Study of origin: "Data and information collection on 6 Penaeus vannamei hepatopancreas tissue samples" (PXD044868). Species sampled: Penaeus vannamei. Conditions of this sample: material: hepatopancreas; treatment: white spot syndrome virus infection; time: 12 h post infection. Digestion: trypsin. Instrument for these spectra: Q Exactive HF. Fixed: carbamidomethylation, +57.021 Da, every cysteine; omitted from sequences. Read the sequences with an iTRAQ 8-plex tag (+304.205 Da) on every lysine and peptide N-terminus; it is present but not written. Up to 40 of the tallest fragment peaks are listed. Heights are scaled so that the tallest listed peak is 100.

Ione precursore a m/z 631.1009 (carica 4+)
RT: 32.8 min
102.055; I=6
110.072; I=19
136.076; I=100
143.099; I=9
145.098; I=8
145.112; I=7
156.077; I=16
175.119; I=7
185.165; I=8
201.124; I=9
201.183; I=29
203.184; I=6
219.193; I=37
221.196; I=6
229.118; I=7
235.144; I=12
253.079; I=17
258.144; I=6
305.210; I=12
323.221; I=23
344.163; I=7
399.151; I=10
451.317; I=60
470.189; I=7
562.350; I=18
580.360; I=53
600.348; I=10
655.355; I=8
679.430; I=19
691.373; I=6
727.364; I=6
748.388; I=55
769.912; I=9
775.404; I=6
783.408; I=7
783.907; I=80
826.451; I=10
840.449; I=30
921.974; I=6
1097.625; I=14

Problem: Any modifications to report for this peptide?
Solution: None.

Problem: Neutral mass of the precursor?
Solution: The neutral mass is 2520.374 Da, from (m/z − 1.00728) × 4.

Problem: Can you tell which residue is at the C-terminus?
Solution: Lysine (K)

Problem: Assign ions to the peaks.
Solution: {"y1 +K": 451.317, "y2 +E": 580.360, "y3 +V": 679.430, "b7": 1097.625, "b9^2 +PD": 655.355, "b11^2 +AD": 748.388, "b12^2 +A": 783.907, "b13^2 +L": 840.449, "b14^2 +Y": 921.974, "y2-H2O": 562.350, "int(VE-CO)": 201.124, "int(VE)": 229.118, "int(PDAD)": 399.151, "int(PDADA)": 470.189, "imm E": 102.055, "imm H": 110.072, "imm Y": 136.076, "tag ion": 305.210}

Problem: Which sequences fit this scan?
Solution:
#1 IVEVSQHPDADALYVEK (very strong, 99%)

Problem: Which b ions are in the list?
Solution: b7, b9, b11, b12, b13 and b14.

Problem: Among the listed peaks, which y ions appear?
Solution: y1, y2 and y3.